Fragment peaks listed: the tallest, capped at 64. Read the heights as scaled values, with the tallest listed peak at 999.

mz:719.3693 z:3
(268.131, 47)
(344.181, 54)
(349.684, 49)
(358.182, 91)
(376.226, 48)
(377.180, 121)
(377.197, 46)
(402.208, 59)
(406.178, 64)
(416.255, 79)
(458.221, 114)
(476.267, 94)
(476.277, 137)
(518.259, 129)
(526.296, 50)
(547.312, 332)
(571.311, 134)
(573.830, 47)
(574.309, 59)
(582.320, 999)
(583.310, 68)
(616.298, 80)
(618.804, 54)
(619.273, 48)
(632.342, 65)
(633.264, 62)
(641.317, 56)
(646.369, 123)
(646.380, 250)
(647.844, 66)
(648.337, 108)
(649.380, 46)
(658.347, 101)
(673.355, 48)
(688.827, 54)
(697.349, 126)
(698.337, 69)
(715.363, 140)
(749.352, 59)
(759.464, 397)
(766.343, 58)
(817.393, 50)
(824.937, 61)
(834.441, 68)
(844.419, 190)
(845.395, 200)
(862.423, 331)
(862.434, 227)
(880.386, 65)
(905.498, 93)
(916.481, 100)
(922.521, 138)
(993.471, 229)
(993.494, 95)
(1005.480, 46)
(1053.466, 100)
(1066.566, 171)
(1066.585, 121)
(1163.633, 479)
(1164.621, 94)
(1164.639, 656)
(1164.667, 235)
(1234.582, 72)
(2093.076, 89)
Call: TEINLSGFMPGSYIVAVETK (very high)
Modified residues: none
Chemical formula: C97H154N22O31S
Calculated monoisotopic mass: 2155.0871 Da
Precursor mass error: -0.5 ppm
Taxon: Chryseobacterium nematophagum
Stretches of unproven order: T1-I3, G11-S12, E18-K20
Peaks accounted for: 344.181 b3+, 376.226 int(YIV), 377.197 y3+, 458.221 b4+, 476.267 y4+, 518.259 int(PGSYI), 547.312 y5+, 571.311 b5+, 582.320 y11++, 641.317 b6-NH3+, 646.380 y6+, 647.844 y12++, 658.347 b6+, 697.349 b7-H2O+, 698.337 b7-NH3+, 715.363 b7+, 759.464 y7+, 834.441 a8+, 844.419 b8-H2O+, 845.395 b8-NH3+, 862.434 b8+, 905.498 y8-NH3+, 922.521 y8+, 993.471 b9+, 1066.585 y10+, 1163.633 y11+, 1164.639 y11+ M+1, 1234.582 b12+

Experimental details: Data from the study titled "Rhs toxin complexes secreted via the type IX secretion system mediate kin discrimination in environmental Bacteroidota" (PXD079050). In terms of species, the sample is from Chryseobacterium nematophagum. The sample: material: culture supernatant (secreted proteins); genotype: wild type; time: overnight culture; extract: TCA precipitation. Digestion of the proteins employed trypsin. Measured on timsTOF HT.